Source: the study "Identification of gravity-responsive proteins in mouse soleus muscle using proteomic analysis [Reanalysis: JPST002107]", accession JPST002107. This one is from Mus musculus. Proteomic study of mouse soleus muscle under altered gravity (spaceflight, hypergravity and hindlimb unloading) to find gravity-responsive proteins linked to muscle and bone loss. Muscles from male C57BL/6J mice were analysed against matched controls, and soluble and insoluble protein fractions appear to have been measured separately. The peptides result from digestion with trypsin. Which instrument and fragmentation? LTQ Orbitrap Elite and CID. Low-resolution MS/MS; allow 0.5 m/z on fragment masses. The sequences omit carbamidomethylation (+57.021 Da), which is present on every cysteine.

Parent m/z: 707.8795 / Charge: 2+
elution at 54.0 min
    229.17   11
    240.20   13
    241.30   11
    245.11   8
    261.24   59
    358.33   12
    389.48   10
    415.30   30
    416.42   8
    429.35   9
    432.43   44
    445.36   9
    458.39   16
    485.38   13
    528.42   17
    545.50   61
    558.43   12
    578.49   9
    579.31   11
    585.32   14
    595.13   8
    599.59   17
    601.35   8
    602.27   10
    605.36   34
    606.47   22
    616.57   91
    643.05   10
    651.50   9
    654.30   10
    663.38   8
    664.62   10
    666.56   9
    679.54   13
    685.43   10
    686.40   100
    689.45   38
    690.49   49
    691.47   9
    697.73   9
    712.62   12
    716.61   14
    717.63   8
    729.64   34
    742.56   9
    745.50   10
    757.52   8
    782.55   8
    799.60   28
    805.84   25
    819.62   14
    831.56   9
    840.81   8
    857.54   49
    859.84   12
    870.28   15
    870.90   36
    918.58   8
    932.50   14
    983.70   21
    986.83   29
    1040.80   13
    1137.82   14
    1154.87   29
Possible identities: {"LDEAEQLALK[Carbamyl]GGK": "45%", "LDEAEQIALK[Carbamyl]GGK": "45%"}
Neutral mass: 1413.744 Da
Peak annotations for the first candidate:
229.17  b2
261.24  y3
358.33  b3
415.30  y4-NH3
416.42  y4-NH3 iso1
429.35  b4
432.43  y4
528.42  y5-NH3
545.50  y5
558.43  b5
616.57  y6
651.50  y12++
686.40  b6
712.62  y7-NH3
729.64  y7
782.55  b7-NH3
799.60  b7
857.54  y8
983.70  b9
986.83  y9
1137.82  b10-NH3
1154.87  b10